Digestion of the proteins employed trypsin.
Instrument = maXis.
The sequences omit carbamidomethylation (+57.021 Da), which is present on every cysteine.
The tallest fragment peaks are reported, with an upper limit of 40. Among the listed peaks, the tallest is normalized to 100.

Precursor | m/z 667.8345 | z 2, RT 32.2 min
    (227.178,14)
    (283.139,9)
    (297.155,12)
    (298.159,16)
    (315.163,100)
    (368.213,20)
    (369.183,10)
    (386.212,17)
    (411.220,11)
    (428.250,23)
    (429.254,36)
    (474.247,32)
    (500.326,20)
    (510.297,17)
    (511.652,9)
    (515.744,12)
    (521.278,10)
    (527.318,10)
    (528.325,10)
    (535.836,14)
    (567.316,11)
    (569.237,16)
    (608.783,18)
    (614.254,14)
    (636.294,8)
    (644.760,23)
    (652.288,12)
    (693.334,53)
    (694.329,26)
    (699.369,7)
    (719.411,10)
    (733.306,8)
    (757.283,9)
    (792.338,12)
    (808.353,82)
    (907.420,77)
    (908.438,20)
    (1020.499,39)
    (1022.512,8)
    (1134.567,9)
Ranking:
1. NSLLVDGYSPNR (prob. 0.99)
Formula: C57H91N17O20; Precursor mass error: -6.1 ppm
Peaks accounted for: 386.21 y3, 636.29 y5, 693.33 y6, 808.35 y7, 907.42 y8, 1020.50 y9, 315.16 b3, 428.25 b4, 527.32 b5, 699.37 b7, 369.18 y3-17, 297.16 b3-18, 411.22 b4-17, 510.30 b5-17